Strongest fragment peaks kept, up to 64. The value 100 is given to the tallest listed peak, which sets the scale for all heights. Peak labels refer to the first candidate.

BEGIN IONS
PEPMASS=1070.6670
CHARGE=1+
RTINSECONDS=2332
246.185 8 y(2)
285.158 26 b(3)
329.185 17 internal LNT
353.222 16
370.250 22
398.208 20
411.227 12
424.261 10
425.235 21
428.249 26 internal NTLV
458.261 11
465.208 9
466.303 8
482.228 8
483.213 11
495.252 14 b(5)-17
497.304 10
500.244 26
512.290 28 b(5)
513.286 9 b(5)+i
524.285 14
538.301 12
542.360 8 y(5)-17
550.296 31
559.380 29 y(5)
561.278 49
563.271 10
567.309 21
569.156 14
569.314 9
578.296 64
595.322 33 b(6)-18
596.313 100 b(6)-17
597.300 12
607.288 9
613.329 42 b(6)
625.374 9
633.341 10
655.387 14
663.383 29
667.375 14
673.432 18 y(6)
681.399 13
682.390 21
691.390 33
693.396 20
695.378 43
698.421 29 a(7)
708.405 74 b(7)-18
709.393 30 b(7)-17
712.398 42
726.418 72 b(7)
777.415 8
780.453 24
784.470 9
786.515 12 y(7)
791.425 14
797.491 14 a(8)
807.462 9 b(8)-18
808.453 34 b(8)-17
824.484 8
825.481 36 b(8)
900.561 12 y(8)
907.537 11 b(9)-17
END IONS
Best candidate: IGNLNTLVVK - 99%
Modified residues: none
Formula: C48H87N13O14
Precursor mass error: +9.5 ppm
Cleavages seen: 7 of 9
Measured neutral mass: 1069.660 Da

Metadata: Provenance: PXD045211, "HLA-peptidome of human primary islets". The sample originates from Homo sapiens. The sample: material: pancreatic islets; clinical group: non-diabetic donor; treatment: none (untreated); extract: HLA class I-bound peptides (W6/32 immunoprecipitation). No protease digestion was performed before the peptides were measured. Tandem mass spectra were obtained on timsTOF SCP.